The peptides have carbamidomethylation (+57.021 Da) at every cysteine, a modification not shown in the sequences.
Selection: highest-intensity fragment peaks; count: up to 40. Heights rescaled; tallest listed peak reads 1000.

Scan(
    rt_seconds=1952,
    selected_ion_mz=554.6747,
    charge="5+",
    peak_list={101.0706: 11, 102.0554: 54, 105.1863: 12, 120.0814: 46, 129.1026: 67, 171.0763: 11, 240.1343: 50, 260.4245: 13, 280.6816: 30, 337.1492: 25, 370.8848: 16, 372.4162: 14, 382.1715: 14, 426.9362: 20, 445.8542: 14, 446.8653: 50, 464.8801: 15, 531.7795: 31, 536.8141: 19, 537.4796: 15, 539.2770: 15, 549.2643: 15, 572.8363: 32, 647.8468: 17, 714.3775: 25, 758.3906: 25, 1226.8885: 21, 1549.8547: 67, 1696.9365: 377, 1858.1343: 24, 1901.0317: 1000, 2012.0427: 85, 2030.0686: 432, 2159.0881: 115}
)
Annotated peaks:
101.0706 immonium Q
102.0554 immonium E
120.0814 immonium F
240.1343 a3
280.6816 y4++
382.1715 b4
758.3906 y19+++
1549.8547 y13
1696.9365 y14
1901.0317 y16
2012.0427 y17-H2O
2030.0686 y17
2159.0881 y18
ID: [-17.0265]-QGVNDNEEGFFSARGHRPLDKKRE [0.90]
Modified residues: cyclisation to pyroglutamate on the N-terminus
Calculated monoisotopic mass: 2768.3379 Da
Bonds covered: 8 of 23
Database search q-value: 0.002
Species: Homo sapiens
Measured neutral mass: 2768.337 Da

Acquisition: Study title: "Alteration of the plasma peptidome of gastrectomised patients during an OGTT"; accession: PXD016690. Sample origin: Homo sapiens. The peptides were analyzed without enzymatic digestion. The instrument was Q Exactive.